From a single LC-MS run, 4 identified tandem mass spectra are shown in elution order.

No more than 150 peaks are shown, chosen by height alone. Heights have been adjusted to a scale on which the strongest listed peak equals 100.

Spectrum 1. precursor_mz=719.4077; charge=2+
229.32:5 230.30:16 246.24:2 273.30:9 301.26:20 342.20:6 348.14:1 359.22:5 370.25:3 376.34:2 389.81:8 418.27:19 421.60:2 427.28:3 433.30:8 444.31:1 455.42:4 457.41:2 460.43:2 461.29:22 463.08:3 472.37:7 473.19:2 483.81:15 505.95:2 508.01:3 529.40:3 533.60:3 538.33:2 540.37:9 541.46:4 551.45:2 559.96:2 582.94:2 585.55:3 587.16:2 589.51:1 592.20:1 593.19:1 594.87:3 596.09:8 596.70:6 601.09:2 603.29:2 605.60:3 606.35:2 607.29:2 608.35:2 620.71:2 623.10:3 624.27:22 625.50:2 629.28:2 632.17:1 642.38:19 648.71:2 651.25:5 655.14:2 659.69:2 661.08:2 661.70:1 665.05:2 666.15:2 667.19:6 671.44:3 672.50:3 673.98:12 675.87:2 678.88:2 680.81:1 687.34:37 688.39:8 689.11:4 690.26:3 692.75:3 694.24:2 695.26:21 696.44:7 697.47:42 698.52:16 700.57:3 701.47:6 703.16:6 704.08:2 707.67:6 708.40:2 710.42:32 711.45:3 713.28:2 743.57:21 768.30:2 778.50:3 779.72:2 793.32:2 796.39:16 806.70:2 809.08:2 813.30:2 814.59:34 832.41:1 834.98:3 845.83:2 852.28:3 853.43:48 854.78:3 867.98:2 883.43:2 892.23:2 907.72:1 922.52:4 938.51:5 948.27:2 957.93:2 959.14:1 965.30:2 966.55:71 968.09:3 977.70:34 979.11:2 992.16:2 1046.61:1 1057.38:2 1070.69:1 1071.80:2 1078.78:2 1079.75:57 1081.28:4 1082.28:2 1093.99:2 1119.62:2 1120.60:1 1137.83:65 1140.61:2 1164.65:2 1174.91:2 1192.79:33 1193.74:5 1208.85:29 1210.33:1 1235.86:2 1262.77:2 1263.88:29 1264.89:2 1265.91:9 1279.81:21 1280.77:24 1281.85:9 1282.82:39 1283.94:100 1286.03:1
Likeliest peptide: (tmt)-AC(cam)YATGLLLAR, secure, 99%
Modifications: a TMT 6/10/11-plex tag on the N-terminus and carbamidomethylation on C2
Precursor mass error: -0.3 ppm
Intensity explained: 48%
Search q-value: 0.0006
Species: Paratrimastix pyriformis
Interpreted peaks: y2 at 246.24; y3 at 359.22; y4 at 472.37; y5 at 585.55; y6 at 642.38; y7 at 743.57; y8 at 814.59; y9 at 977.70; y10 at 1137.83; b1 at 301.26; b2 at 461.29; b3 at 624.27; b4 at 695.26; b5 at 796.39; b6 at 853.43; b7 at 966.55; b8 at 1079.75; b9 at 1192.79; b10 at 1263.88; y3-NH3 at 342.20; y4-NH3 at 455.42; y10-H2O at 1119.62; b5-H2O at 778.50; a1 at 273.30; a2 at 433.30; p-H2O 2+ at 710.42; y4 isotope at 473.19; b4 isotope at 696.44; b9 isotope at 1193.74; b10 isotope at 1264.89

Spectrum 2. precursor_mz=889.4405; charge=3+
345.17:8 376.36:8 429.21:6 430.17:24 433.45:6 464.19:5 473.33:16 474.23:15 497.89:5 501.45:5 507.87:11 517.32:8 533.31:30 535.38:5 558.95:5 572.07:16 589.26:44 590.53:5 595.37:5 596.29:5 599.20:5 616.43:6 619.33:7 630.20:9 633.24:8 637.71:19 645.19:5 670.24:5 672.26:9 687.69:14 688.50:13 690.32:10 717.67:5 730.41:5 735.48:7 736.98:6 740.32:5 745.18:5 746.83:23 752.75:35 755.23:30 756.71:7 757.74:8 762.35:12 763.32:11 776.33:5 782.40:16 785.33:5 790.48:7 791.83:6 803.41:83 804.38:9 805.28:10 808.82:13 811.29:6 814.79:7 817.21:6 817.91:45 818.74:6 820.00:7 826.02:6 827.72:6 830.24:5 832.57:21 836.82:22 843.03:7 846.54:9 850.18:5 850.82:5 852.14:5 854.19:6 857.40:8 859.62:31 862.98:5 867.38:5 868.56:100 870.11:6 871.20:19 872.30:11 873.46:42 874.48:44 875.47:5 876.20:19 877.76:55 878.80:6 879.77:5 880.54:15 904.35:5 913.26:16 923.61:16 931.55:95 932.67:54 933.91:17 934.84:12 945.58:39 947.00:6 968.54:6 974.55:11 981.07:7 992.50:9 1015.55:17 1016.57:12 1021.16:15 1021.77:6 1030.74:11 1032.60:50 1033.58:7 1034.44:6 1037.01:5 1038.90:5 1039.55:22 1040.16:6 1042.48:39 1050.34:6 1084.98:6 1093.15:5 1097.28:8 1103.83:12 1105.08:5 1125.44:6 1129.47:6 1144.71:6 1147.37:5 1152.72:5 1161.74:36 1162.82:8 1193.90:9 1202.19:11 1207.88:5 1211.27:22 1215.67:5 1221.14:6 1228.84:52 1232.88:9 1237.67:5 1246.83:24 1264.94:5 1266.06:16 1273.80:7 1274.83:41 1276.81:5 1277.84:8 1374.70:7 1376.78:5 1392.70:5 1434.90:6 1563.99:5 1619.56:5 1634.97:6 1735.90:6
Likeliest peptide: (tmt)-ISSIN(deam)SISELC(cam)EATGADVDEVAR, probable, 95%
Modifications: a TMT 6/10/11-plex tag on the N-terminus, deamidation on N5 and carbamidomethylation on C11
Precursor mass error: +1.5 ppm
Intensity explained: 41%
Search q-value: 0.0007
Interpreted peaks: y3 at 345.17; y5 at 589.26; y7 at 803.41; y8 at 874.48; y9 at 931.55; y13 at 1392.70; b2 at 430.17; b3 at 517.32; b6 at 832.57; b7 at 945.58; b10 at 1274.83; b11 at 1434.90; b12 2+ at 782.40; b14 at 1735.90; b14 2+ at 868.56; b18 2+ at 1039.55; b21 2+ at 1211.27; y8-NH3 at 857.40; b14-H2O 2+ at 859.62; b16-H2O 2+ at 923.61; b18-H2O 2+ at 1030.74; b21-H2O 2+ at 1202.19; y15 2+ or b13 2+ at 817.91; b8-NH3 or y10-NH3 at 1015.55; y10 or b8 at 1032.60; b9 or b20 2+ at 1161.74; b22 2+ or a10 at 1246.83; y7 isotope at 804.38; y8 isotope at 875.47

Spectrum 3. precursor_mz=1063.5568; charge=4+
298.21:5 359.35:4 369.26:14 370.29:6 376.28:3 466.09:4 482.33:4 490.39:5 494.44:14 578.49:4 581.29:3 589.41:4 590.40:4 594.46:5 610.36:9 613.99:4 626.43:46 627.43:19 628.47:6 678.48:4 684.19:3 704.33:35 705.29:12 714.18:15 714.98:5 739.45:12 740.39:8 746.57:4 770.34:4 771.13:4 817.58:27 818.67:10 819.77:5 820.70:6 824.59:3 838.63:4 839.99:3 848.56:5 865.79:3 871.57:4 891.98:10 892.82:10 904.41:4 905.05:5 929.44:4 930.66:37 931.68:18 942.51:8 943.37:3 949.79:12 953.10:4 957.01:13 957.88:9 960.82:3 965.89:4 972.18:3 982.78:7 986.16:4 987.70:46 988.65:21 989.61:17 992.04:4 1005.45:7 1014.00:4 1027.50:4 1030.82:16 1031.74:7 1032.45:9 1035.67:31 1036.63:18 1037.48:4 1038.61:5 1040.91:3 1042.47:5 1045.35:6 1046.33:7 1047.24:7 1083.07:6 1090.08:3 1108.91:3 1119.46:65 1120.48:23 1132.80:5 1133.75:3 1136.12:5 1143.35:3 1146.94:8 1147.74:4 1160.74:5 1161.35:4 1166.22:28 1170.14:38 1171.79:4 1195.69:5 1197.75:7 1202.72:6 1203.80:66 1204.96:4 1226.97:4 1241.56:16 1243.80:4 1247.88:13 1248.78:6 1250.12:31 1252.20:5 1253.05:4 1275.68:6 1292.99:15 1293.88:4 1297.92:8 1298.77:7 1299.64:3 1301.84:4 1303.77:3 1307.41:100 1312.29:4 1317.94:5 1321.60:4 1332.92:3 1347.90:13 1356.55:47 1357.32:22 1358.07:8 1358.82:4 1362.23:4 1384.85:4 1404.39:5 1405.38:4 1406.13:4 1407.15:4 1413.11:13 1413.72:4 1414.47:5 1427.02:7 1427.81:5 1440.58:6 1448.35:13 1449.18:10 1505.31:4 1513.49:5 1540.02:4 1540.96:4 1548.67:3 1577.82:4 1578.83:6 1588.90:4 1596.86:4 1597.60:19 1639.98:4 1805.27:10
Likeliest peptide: (tmt)-IFVDILGAPAEALVNC(cam)TPLEDFGGHHPDPNLTYAK(tmt) at M+1, probable, 90%; alternatively (tmt)-IFVDILGAPAEALVNC(cam)TPLEDFGGHHPDPN(deam)LTYAK(tmt), outside chance, 5%
Modifications: a TMT 6/10/11-plex tag on the N-terminus, carbamidomethylation on C16 and a TMT 6/10/11-plex tag on K35
Intensity explained: 35%
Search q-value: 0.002
Species: Paratrimastix pyriformis
Interpreted peaks (best match): y1 at 376.28; y3 at 610.36; y5 at 824.59; y7 at 1035.67; y9 at 1247.88; y10 at 1384.85; y12 at 1578.83; y14 2+ at 891.98; y15 2+ at 949.79; y18 2+ at 1119.46; y23 2+ at 1413.11; y23 3+ at 942.51; y24 2+ at 1448.35; y27 2+ at 1596.86; b2 at 490.39; b3 at 589.41; b4 at 704.33; b5 at 817.58; b6 at 930.66; b7 at 987.70; b7 2+ at 494.44; b12 at 1427.02; b13 at 1540.02; y1-NH3 at 359.35; y17 3+ or b12 2+ at 714.18; y22 2+ or b24-H2O 2+ at 1356.55; b4 isotope at 705.29; b5 isotope at 818.67; b6 isotope at 931.68; b7 isotope at 988.65; y7 isotope at 1036.63; y9 isotope at 1248.78; b13 isotope at 1540.96

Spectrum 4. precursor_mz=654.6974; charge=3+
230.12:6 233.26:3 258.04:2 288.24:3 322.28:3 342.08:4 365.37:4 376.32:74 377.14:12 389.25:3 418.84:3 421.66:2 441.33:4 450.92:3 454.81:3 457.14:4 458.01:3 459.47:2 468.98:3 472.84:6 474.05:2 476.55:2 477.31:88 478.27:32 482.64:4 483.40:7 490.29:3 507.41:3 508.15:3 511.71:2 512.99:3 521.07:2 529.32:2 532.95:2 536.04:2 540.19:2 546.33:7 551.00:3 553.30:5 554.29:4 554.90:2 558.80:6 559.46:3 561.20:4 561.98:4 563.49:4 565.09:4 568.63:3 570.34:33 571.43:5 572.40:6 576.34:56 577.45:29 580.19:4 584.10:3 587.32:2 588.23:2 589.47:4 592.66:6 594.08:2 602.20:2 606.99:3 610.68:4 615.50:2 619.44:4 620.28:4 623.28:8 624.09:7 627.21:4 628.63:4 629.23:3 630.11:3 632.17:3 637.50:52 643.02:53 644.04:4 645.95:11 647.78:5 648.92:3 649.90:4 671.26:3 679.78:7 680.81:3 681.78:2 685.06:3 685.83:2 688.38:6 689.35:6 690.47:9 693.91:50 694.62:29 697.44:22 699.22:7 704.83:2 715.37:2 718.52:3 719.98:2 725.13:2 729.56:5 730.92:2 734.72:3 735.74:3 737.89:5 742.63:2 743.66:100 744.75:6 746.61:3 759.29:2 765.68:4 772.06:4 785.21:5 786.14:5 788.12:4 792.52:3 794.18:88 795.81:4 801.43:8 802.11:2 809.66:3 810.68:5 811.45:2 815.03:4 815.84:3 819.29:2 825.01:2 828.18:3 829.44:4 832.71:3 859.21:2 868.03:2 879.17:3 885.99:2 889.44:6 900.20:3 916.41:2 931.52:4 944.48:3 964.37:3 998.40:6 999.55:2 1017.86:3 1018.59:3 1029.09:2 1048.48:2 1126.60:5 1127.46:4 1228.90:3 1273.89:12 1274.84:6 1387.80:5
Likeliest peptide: DNINIEEAVQFLVTK(tmt), secure, 99%
Modifications: a TMT 6/10/11-plex tag on K15
Precursor mass error: +1.6 ppm
Intensity explained: 52%
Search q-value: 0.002
Species: Paratrimastix pyriformis
Interpreted peaks: y1 at 376.32; y2 at 477.31; y3 at 576.34; b2 at 230.12; b4 at 457.14; b5 at 570.34; b9 at 998.40; b10 at 1126.60; b11 at 1273.89; b11 2+ at 637.50; b12 2+ at 693.91; b13 2+ at 743.66; b14 2+ at 794.18; y1 isotope at 377.14; y2 isotope at 478.27; b5 isotope at 571.43; b9 isotope at 999.55; b10 isotope at 1127.46; b11 isotope at 1274.84

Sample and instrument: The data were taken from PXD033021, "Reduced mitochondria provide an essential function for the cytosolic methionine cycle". The material is from Paratrimastix pyriformis. Experimental condition: material: cells; tmt channels: differential centrifugation subcellular fractions (LOPIT). Digestion enzyme: trypsin. The instrument was Orbitrap Fusion, and the fragmentation method was CID. The fragment scans are low resolution (about ±0.5 m/z).